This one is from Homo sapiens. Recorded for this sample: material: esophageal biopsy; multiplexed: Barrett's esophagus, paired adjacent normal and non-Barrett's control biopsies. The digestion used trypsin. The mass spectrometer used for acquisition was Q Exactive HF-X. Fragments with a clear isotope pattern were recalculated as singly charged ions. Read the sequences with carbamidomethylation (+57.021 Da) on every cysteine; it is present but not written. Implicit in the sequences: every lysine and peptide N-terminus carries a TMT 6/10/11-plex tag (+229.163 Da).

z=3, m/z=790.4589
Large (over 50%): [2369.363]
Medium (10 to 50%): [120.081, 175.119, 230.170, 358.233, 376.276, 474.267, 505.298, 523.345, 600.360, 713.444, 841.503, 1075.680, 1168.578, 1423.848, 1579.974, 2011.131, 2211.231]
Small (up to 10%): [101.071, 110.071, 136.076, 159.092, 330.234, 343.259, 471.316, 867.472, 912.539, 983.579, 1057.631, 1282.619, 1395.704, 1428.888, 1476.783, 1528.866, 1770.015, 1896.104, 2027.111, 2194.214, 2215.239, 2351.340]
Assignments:
y1 175.119
y4 474.267
y12 1528.866
y14 1770.015
y16 2027.111
b1 343.259
b2 471.316
b3 600.360
b4 713.444
b5 841.503
b6 912.539
b7 983.579
b13 1896.104
b14 2011.131
p 2369.363
imm(Q) 101.071
whole tag 230.170
Best candidate: LQELQAALQQAKDDLAR
Conf.: 0.99
Could also be: none in contention
Modified residues: only the fixed ones
Formula: C97[13C]8H179N27[15N]2O32
Backbone bonds with an ion: 10 of 16
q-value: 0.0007
Protein: Keratin, type II cytoskeletal 3 (KRT3, P12035)
Taxon: Homo sapiens
Order taken from the database: L8-D13, L15-A16